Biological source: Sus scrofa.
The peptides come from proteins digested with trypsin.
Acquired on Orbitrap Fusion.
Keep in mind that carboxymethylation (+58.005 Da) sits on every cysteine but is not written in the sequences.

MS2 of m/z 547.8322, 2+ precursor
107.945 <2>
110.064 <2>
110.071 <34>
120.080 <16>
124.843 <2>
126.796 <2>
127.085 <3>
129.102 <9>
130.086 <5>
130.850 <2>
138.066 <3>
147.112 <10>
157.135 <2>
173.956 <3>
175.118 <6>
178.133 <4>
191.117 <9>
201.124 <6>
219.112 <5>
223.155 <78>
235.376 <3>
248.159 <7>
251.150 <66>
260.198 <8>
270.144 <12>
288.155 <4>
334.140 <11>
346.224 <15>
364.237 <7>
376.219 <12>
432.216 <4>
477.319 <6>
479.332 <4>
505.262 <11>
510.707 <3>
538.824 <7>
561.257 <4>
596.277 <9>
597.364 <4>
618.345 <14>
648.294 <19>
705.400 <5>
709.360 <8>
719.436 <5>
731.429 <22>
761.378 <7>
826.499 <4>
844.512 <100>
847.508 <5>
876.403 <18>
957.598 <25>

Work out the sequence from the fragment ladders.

The 2+ precursor ion, m/z 547.8322, has neutral mass 1093.650 Da.

Stepping through the y ions from the C-terminus, beginning from water plus a proton (19.018):
y1 147.112: +128.094 = K
y2 248.159: +101.047 = T
y? 376.219: +128.060 = maybe Q, or A + G; order not shown
y? 505.262: +129.043 = E
y? 618.345: +113.083 = L/I
y? 731.429: +113.084 = L/I
y? 844.512: +113.083 = L/I
y? 957.598: +113.086 = L/I
From the final y ion to the full peptide (MH+): 137.06 = H

Stepping through the b ions from the N-terminus, beginning from a proton (1.007):
b2 251.150: +250.143 = maybe H + L/I; order not shown
b3 364.237: +113.087 = L/I
b4 477.319: +113.082 = L/I
b6 719.436: +242.117 = maybe E + L/I, or N + Q; order not shown
b? 847.508: +128.072 = maybe Q, or A + G; order not shown
The whole peptide (MH+ - H2O) lies 229.14 above the last b ion, matching maybe K + T; order not shown

Together the steps give HLLLLE[128.072 Da]TK, with each open stretch written as its mass. L = Leu or Ile.

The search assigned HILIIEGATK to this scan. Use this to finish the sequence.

128.072 Da is GA, whose residues add up to 128.059.
The whole peptide comes to 1093.650 Da, against 1093.650 measured.

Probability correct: 99%
Annotation: 110.071 -> Imm-H; 129.102 -> y1-H2O; 130.086 -> y1-NH3; 147.112 -> y1; 223.155 -> a2; 248.159 -> y2; 251.150 -> b2; 346.224 -> b3-H2O; 364.237 -> b3; 376.219 -> y4; 477.319 -> b4; 505.262 -> y5; 538.824 -> precursor-H2O++; 618.345 -> y6; 719.436 -> b6; 731.429 -> y7; 826.499 -> y8-H2O; 844.512 -> y8; 847.508 -> b8; 957.598 -> y9